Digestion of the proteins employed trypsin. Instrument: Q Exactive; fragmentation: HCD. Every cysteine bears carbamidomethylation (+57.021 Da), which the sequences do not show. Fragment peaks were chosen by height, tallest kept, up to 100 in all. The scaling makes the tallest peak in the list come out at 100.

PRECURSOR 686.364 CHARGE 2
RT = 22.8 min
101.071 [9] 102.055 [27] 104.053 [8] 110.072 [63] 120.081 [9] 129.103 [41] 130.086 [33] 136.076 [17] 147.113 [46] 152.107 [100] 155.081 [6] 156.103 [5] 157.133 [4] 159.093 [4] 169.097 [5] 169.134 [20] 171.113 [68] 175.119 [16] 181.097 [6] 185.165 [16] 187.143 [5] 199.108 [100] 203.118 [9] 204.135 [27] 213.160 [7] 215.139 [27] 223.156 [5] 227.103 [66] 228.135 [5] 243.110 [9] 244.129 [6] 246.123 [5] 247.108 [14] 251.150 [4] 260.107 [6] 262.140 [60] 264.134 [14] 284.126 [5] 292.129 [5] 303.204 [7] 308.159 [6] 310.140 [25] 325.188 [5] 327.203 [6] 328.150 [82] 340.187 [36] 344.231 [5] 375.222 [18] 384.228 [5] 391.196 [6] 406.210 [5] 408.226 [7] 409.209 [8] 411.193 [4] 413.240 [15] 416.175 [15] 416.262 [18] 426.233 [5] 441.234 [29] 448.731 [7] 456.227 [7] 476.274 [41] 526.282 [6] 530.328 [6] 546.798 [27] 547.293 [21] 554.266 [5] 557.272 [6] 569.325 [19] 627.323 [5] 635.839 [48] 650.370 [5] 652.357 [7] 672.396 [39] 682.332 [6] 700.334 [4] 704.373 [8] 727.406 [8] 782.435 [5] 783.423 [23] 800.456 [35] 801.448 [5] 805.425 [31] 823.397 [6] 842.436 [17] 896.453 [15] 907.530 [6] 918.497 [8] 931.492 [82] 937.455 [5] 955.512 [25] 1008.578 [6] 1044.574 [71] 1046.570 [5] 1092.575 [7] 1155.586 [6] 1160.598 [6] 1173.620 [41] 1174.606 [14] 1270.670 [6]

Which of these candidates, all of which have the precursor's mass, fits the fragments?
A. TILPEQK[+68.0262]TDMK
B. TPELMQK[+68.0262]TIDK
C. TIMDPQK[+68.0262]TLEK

B = TPELMQK[+68.0262]TIDK.

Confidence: 99%
Peaks accounted for: imm(Q) = 101.071; imm(E) = 102.055; imm(M) = 104.053; y1-H2O = 129.103; y1-NH3 = 130.086; y1 = 147.113; a2 = 171.113; b2-H2O = 181.097; int(TI-CO) = 187.143; b2 = 199.108; int(TI) = 215.139; int(PE) = 227.103; y2-H2O = 244.129; int(MQ) = 260.107; y2 = 262.140; b3-H2O = 310.140; int(QK[+68.0262]) = 325.188; b3 = 328.150; int(PEL) = 340.187; y3 = 375.222; int(QK[+68.0262]T-H2O) = 408.226; a4 = 413.240; int(QK[+68.0262]T) = 426.233; b4 = 441.234; b7^2 = 448.731; int(MQK[+68.0262]) = 456.227; y4 = 476.274; b5-H2O = 554.266; int(MQK[+68.0262]T) = 557.272; y10-NH3^2 = 627.323; y10^2 = 635.839; y5 = 672.396; b6 = 700.334; y6-H2O = 782.435; y6-NH3 = 783.423; y6 = 800.456; b7 = 896.453; y7 = 931.492; y8 = 1044.574; b9-H2O = 1092.575; y9 = 1173.620; y10 = 1270.670